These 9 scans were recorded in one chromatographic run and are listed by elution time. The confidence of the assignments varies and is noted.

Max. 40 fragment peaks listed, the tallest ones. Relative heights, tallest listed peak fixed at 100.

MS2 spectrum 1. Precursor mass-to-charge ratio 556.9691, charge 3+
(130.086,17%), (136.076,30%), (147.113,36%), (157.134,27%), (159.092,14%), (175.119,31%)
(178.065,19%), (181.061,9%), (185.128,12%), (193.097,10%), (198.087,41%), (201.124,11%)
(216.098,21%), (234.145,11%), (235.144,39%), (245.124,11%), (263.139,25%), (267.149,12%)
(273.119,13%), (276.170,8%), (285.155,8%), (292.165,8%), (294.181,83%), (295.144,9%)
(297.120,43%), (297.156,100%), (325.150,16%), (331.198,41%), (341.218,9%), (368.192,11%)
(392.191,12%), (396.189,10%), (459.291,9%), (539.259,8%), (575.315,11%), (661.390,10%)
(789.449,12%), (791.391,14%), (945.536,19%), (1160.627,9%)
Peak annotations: y(1) +K 147.113, y(2) +S 234.145, y(3) +P 331.198, y(4) +K 459.291, y(6) +TT 661.390, y(7) +Q 789.449, y(9) +GV 945.536, y(11) +SQ 1160.627, b(4) 325.150, b(5) +A 396.189, y(1)-NH3 130.086, a(4) 297.156, a(5) 368.192, int(SQG) 273.119, int(QGV) 285.155, int(N(-17.03)GAA) 297.120
ID: VN(-17.03)GAAISQGVQTTKPSK
Conf.: fair
Measured neutral mass: 1667.885 Da

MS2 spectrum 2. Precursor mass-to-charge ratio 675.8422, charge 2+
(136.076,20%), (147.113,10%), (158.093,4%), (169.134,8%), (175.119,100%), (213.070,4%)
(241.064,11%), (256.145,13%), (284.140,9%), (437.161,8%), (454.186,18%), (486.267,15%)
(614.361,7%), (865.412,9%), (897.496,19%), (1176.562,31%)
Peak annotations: y(1) +R 175.119, y(4) +PVD 486.267, y(5) +K 614.361, y(7) +PW 897.496, b(2) +C(+39.99)P 241.064, b(4) +GR 454.186, b(7) +PWK 865.412, b(10) +PVD 1176.562, y(1)-NH3 158.093, b(4)-NH3 437.161, a(2) 213.070, int(PW-CO) 256.145, int(PW) 284.140
ID: C(+39.99)PGRPWKPVDR
Conf.: fair
Measured neutral mass: 1349.670 Da

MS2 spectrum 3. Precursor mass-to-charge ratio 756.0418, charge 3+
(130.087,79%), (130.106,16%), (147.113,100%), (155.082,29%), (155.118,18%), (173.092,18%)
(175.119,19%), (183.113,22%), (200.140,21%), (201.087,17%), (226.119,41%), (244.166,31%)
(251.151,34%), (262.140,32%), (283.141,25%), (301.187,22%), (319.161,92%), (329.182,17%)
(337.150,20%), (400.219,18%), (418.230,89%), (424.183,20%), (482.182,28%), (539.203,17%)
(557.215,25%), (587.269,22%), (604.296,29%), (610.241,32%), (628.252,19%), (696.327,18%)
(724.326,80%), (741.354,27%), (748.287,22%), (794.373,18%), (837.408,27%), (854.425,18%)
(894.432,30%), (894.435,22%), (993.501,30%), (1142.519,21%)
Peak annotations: y(1) +K 147.113, y(2) +D 262.140, y(3) +G 319.161, y(4) +V 418.230, y(5) +D(+23.96) 557.215, y(6) +A 628.252, b(2) +KA 200.140, b(3) +E 329.182, b(5) +EE 587.269, b(6) +H 724.326, b(7) +L 837.408, b(8) +G 894.432, b(9) +V 993.501, y(1)-NH3 130.087, y(4)-H2O 400.219, y(5)-H2O 539.203, y(6)-H2O 610.241, y(7)-NH3 748.287, y(11)-H2O 1142.519, b(2)-NH3 183.113, a(3) 301.187, a(6) 696.327, int(GP) 155.082, int(AE-CO) 173.092, int(AE) 201.087, int(PQ) 226.119, int(HL) 251.151, int(GPQ) 283.141
ID: KAEEEHLGVLGPQLHADVGDK, carrying an aluminium ion in place of three protons (+23.958 Da) at an undetermined site
Conf.: good
Taxon: Equus caballus; Measured neutral mass: 2265.104 Da

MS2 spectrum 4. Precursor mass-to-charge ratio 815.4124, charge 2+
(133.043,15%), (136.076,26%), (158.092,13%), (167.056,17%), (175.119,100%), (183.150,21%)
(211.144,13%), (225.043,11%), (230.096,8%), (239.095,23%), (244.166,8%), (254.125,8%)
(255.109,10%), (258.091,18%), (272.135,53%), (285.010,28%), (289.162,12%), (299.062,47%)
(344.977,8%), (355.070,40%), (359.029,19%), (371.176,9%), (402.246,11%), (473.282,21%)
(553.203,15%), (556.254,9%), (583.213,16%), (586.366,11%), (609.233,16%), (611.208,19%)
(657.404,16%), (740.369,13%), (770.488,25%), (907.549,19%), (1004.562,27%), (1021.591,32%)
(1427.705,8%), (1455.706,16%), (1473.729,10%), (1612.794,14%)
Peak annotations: y(1) +R 175.119, y(2) +N 289.162, y(3) +L 402.246, y(4) +A 473.282, y(5) +L 586.366, y(6) +A 657.404, y(7) +L 770.488, y(8) +H 907.549, y(9) +N 1021.591, b(2) +LP 211.144, b(3) +C(+57.02) 371.176, b(5) +SE(+21.98) 609.233, b(13) 1455.706, y(1)-NH3 158.092, y(2)-NH3 272.135, y(9)-NH3 1004.562, a(2) 183.150, a(13) 1427.705, int(PC(+57.02)-CO) 230.096, int(PC(+57.02)) 258.091, Imm-C(cam) 133.043
ID: LPC(+57.02)SENHLALALNR, carrying a sodium ion in place of a proton (+21.982 Da) at an undetermined site
Conf.: good
Taxon: Equus caballus; Measured neutral mass: 1628.810 Da

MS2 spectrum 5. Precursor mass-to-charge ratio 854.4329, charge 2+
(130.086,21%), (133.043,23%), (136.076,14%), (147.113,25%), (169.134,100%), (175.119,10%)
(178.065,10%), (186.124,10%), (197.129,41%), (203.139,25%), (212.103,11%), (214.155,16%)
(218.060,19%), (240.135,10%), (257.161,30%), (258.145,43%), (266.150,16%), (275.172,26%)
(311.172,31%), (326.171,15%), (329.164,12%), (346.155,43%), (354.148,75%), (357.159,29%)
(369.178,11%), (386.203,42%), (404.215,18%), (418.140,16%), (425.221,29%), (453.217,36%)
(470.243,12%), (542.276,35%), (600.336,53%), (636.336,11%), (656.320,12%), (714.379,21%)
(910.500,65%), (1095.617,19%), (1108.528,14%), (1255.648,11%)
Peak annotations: y(1) +K 147.113, y(2) +Q 275.172, y(3) +E 404.215, y(5) +PV 600.336, y(6) +N 714.379, y(8) +PV 910.500, y(10) +GK 1095.617, y(11) +C(+57.02) 1255.648, b(3) +C(+39.99)LP 354.148, b(4) +V 453.217, b(10) 1108.528, y(1)-NH3 130.086, y(2)-H2O 257.161, y(2)-NH3 258.145, y(3)-H2O 386.203, a(4) 425.221, int(PV-CO) 169.134, int(GK) 186.124, int(PV) 197.129, int(NP) 212.103, int(C(+57.02)G) 218.060, int(PVN) 311.172, int(PVE) 326.171, int(C(+57.02)GK) 346.155, int(PVC(+57.02)) 357.159, int(LPVC(+57.02)) 470.243, int(PVC(+57.02)GK) 542.276, int(PVNPVE) 636.336, Imm-C(cam) 133.043
ID: C(+39.99)LPVC(+57.02)GKPVNPVEQK
Conf.: fair
Measured neutral mass: 1706.851 Da

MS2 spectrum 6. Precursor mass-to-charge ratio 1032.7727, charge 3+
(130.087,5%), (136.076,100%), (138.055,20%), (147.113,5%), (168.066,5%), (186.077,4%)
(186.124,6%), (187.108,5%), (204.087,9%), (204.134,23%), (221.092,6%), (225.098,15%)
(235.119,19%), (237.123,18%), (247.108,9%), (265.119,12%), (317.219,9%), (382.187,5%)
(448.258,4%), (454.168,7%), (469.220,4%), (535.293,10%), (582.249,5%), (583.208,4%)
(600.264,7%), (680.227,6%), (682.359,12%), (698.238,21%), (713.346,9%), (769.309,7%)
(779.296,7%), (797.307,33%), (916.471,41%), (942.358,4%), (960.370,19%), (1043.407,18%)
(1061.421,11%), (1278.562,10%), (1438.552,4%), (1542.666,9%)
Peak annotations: y(1) +K 147.113, y(2) +G 204.134, y(3) +I 317.219, y(4) +M 448.258, y(5) +S 535.293, y(6) +F 682.359, y(8) +PH 916.471, y(11) +SC(+57.02)D 1278.562, y(13) +TY 1542.666, b(2) +HS 225.098, b(5) +GGD 454.168, b(6) +E 583.208, b(7) +D 698.238, b(8) +V 797.307, b(9) +Y 960.370, b(10) +T 1061.421, y(1)-NH3 130.087, y(2)-H2O 186.124, y(2)-NH3 187.108, b(7)-H2O 680.227, b(8)-H2O 779.296, b(9)-H2O 942.358, b(10)-H2O 1043.407, a(8) 769.309, int(YG) 221.092, int(PH) 235.119, int(YT-CO) 237.123, int(YT-H2O) 247.108, int(YT) 265.119, int(PHF) 382.187, int(PHFS) 469.220, int(PHFSM) 600.264, int(PHFSMI) 713.346, Imm-Y 136.076
ID: HSGGDEDVYTYGSSVTYSC(+57.02)DPHFSMIGK
Conf.: fair
Measured neutral mass: 3095.296 Da

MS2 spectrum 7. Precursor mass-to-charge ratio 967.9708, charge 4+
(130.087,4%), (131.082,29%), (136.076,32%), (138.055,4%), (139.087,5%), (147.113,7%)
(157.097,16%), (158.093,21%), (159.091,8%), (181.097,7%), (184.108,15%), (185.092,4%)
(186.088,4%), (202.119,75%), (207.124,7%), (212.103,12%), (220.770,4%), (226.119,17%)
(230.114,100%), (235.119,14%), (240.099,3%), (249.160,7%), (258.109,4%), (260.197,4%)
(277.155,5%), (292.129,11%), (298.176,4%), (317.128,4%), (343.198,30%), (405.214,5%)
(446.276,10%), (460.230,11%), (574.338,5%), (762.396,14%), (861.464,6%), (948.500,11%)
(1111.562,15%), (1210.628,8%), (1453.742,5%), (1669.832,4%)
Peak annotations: y(1) +K 147.113, y(2) +L 260.197, y(3) +W 446.276, y(4) +Q 574.338, y(6) +GM 762.396, y(7) +V 861.464, y(8) +S 948.500, y(9) +Y 1111.562, y(10) +V 1210.628, y(13) +SGV 1453.742, y(15) +TD 1669.832, b(2) +(+57.02)-TA 230.114, b(3) +I 343.198, y(1)-NH3 130.087, b(2)-H2O 212.103, a(1) 131.082, a(2) 202.119, int(GV) 157.097, int(PH-CO) 207.124, int(QP) 226.119, int(PH) 235.119, int(IY-CO) 249.160, int(IY) 277.155, int(YQ) 292.129, int(GMQ) 317.128, int(IYQ) 405.214, int(PQPH) 460.230, Imm-Y 136.076, Imm-W 159.091
ID: (+57.02)-TAIYQPQPHPQPAPYGHC(+57.02)VTDSGVVYSVGMQWLK
Conf.: tentative
Measured neutral mass: 3867.854 Da

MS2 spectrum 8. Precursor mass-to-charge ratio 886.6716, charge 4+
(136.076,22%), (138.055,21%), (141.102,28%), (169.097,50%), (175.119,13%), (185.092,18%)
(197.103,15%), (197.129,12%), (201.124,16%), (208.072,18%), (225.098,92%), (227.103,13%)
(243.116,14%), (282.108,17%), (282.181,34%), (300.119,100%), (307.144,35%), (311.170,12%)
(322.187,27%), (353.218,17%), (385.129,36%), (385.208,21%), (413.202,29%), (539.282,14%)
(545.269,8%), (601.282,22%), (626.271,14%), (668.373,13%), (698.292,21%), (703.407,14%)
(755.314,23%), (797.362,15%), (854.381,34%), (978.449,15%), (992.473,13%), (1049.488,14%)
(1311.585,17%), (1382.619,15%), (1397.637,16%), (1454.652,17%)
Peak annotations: y(2) +C(+57.02)K 307.144, y(7) 978.449, y(8) +A 1049.488, y(10) +DF 1311.585, y(11) +A 1382.619, y(26)^3+ 992.473, b(2) +SH 225.098, b(3) +C(+57.02) 385.129, b(6) +IAE 698.292, b(7) +V 797.362, b(12) 1397.637, a(2) 197.103, int(PSD-H2O) 282.108, int(LPA) 282.181, int(PSD) 300.119, int(PALA) 353.218, int(DLPS) 413.202, int(PALAAD) 539.282
ID: SHC(+57.02)IAEVKEDDLPSDLPALAADFAEDK(+57.02)EIC(+57.02)K
Conf.: speculative
Next best: SHC(+57.02)IAEVKEDDLPSDLPALAADFAE(+57.02)DKEIC(+57.02)K - speculative; SHC(+57.02)IAEVKEDDLPSDLPALAADFAEDKE(+57.02)IC(+57.02)K - speculative; SHC(+57.02)IAEVKEDDLPSDLPALAADFAED(+57.02)KEIC(+57.02)K - speculative
Localization is not certain.
Measured neutral mass: 3542.657 Da

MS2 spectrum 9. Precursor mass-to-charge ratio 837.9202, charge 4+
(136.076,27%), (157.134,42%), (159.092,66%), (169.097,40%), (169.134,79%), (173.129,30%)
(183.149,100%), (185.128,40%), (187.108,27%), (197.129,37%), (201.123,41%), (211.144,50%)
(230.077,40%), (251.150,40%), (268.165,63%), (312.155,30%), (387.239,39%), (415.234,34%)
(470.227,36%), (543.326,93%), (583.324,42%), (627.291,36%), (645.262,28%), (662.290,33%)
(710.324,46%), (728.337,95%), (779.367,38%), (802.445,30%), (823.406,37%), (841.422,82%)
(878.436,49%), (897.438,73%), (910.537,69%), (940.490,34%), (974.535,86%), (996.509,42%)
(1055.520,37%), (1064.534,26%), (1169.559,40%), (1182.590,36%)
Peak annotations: y(5) 543.326, y(8) +GC(+57.02)H 897.438, y(9) +V 996.509, y(10) +W 1182.590, b(2) +HL 251.150, b(5) +DFN 627.291, b(6) +T 728.337, b(7) +L 841.422, b(8) +V 940.490, b(9) +D 1055.520, b(10) +N 1169.559, b(6)-H2O 710.324, b(7)-H2O 823.406, int(VDP) 312.155, int(PVTGD) 470.227, Imm-W 159.092
ID: HLDFNTLVDNISVDPVTGDLWVGC(+57.02)HPNGKK as its M+1 isotope
Conf.: good
Theoretical neutral mass: 3346.6405 Da; Share of listed intensity explained: 43%; Taxon: Equus caballus; Measured neutral mass: 3347.652 Da (M+1 peak)

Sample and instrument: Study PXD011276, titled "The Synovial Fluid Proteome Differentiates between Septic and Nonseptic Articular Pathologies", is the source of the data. Species sampled: Equus caballus. The sample: material: synovial fluid; health: osteoarthritis; extract: ProteoMiner low-abundance protein enrichment, on-bead tryptic digest. Digest: trypsin. For these measurements the instrument was Q Exactive.